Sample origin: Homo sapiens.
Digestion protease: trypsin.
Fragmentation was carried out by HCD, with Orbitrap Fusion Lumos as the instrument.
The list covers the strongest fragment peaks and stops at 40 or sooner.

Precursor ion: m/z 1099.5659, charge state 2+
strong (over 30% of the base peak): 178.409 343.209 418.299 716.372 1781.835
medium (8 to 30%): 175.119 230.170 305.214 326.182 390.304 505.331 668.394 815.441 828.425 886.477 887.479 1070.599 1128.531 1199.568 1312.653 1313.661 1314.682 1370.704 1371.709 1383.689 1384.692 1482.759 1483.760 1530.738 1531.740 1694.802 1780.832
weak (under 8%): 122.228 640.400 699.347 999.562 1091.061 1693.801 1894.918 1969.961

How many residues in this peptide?
Length: 18 residues.

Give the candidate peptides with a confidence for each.
[TMTpro]-LSYC[Carbamidomethyl]GGGEALAVPFEPAR
Conf.: high
Could also be: -

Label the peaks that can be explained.
716.372: y6
343.209: y3
418.299: b1
1483.760: b12 isotope
1384.692: b11 isotope
505.331: b2
1313.661: b10 isotope
1383.689: b11
1482.759: b12
390.304: a1
1199.568: b9
1312.653: b10
1070.599: y10
305.214: cleaved tag
1128.531: b8
1780.832: y17
326.182: y3-NH3
1370.704: y14
815.441: y7
1530.738: y15
175.119: y1
887.479: y8 isotope
886.477: y8
668.394: b3
828.425: b4
1091.061: precursor-NH3++
699.347: y6-NH3
1693.801: y16
999.562: y9
640.400: a3

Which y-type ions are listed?
y1, y3, y6, y7, y8, y9, y10, y14, y15, y16 and y17.

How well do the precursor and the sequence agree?
The calculated m/z equals 1099.5654; accordingly, the error equals +0.5 ppm.

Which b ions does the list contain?
b1, b2, b3, b4, b8, b9, b10, b11 and b12.

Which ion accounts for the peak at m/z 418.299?
m/z: 418.299 | Ion: b1 | Description: the first residue (L), charge 1+